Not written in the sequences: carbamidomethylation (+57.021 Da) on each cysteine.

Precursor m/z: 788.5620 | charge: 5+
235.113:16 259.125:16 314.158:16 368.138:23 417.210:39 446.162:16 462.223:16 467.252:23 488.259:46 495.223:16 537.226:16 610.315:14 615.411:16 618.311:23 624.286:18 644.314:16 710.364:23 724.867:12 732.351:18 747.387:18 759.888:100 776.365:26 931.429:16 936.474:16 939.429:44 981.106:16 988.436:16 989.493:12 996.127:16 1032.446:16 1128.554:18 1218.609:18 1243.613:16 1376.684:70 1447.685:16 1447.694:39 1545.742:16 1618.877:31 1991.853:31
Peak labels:
759.888,b15++
1376.684,b13
488.259,y4
1447.694,b14
1991.853,y17
1218.609,b11
624.286,PPHYE internal
644.314,b12-H2O++
Suggested sequence: FQVHVINEGHGSAAAVGDSADPPHYEETSFGDEAQNR, tentative, 60%
Measured neutral mass: 3937.774 Da

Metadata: The sample was taken from Mus musculus. Conditions of this sample: material: kidney. Digestion enzyme: trypsin. The measurements were made on TripleTOF 5600.